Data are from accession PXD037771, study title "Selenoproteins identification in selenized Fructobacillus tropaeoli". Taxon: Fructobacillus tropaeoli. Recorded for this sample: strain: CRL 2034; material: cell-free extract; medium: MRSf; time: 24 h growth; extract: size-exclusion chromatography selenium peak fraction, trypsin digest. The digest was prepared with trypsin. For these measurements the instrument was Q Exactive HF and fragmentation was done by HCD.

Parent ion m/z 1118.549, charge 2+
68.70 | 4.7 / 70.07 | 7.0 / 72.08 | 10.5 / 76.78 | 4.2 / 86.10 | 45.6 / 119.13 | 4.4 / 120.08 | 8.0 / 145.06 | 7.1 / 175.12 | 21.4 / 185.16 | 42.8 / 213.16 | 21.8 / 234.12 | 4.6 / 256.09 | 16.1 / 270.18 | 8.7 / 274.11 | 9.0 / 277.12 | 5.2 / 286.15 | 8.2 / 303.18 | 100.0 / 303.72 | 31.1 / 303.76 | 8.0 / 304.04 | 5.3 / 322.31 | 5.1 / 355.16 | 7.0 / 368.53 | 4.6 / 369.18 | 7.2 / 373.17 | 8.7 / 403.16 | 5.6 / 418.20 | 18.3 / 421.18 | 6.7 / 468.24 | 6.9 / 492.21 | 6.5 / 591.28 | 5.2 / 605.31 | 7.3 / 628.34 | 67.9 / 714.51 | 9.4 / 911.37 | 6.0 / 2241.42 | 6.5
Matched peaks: 175.12 [y1], 303.18 [y2], 418.20 [y3], 628.34 [y5], 213.16 [b2], 270.18 [b3], 286.15 [y2-NH3], 468.24 [b5-H2O], 185.16 [a2], 145.06 [GS internal], 277.12 [EF internal], 373.17 [VGSE internal], 70.07 [immonium P], 72.08 [immonium V], 86.10 [immonium L/I], 120.08 [immonium F]
Hits:
1) IVGSEFANAFTELNDPIDQR | high
Modifications: none; Formula: C98H150N26O34; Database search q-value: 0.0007; Protein match: Lysine--tRNA ligase (lysS, A0ABN9YSJ0); Residues: 409-428; Species: Fructobacillus tropaeoli; Measured neutral mass: 2235.083 Da